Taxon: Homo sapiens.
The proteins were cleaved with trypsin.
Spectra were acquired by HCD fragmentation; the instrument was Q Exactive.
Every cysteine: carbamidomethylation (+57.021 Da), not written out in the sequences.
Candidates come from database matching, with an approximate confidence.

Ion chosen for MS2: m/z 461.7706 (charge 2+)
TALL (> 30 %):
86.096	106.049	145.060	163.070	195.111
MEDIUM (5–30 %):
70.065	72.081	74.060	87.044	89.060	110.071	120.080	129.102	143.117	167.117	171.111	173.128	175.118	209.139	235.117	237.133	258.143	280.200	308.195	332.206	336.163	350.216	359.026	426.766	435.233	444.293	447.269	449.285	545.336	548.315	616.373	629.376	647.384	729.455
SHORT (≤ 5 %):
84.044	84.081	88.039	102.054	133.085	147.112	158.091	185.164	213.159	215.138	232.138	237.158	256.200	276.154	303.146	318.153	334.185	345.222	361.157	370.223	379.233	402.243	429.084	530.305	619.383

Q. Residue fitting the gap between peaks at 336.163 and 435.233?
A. Measured gap 99.070 versus residue mass 99.068: a match to valine (V).

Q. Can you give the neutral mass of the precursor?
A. It comes to 921.527 Da, via (m/z − 1.00728) × 2.

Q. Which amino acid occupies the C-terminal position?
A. Serine, S.

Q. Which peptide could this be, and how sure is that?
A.
- TPHVLVLGS - very high

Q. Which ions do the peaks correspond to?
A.
- 70.07: immonium P
- 72.08: immonium V
- 74.06: a1
- 86.10: immonium L/I
- 88.04: y1-H2O
- 106.05: y1
- 110.07: immonium H
- 145.06: y2-H2O
- 163.07: y2
- 171.11: a2
- 185.16: int VL-CO
- 209.14: int HV-CO
- 213.16: int VL
- 235.12: int PH
- 237.13: int HV
- 258.14: y3-H2O
- 276.15: y3
- 318.15: b3-H2O
- 334.19: int PHV
- 336.16: b3
- 350.22: int HVL
- 402.24: y8-H2O++
- 435.23: b4
- 447.27: int PHVL
- 449.29: int HVLV
- 530.31: b5-H2O
- 548.32: b5
- 629.38: b6-H2O
- 647.38: b6

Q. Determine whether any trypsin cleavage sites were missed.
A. There are none.

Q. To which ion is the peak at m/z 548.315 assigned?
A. The peak at m/z 548.315 is b5: the first 5 residues (TPHVL), charge 1+.